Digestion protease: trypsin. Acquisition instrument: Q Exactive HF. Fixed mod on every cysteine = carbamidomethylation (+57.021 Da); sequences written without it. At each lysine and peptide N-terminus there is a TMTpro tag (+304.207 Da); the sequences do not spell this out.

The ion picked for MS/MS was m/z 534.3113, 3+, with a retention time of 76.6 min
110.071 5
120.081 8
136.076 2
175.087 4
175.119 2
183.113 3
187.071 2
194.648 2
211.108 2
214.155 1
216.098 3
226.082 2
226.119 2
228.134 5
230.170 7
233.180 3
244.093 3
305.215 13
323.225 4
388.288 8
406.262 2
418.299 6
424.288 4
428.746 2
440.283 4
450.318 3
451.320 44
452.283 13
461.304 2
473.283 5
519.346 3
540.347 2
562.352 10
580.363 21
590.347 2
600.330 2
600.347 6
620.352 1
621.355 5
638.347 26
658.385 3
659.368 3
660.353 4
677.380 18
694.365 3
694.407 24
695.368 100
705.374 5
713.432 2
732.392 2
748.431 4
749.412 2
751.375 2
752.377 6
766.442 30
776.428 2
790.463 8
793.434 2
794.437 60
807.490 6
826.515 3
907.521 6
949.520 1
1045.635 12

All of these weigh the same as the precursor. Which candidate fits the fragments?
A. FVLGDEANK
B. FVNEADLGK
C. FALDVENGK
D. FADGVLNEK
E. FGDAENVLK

(D)

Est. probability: 0.99
What each peak is: imm. F = 120.081, internal AD = 187.071, internal NE-CO = 216.098, internal NE-H2O = 226.082, internal LN = 228.134, internal NE = 244.093, whole tag = 305.215, a1 = 424.288, y1 = 451.320, b1 = 452.283, y6-H2O^2 = 473.283, y2-H2O = 562.352, y2 = 580.363, b3 = 638.347, y3-NH3 = 677.380, y3 = 694.407, b4 = 695.368, a5 = 766.442, b5-H2O = 776.428, y4-NH3 = 790.463, b5 = 794.437, y4 = 807.490, b6 = 907.521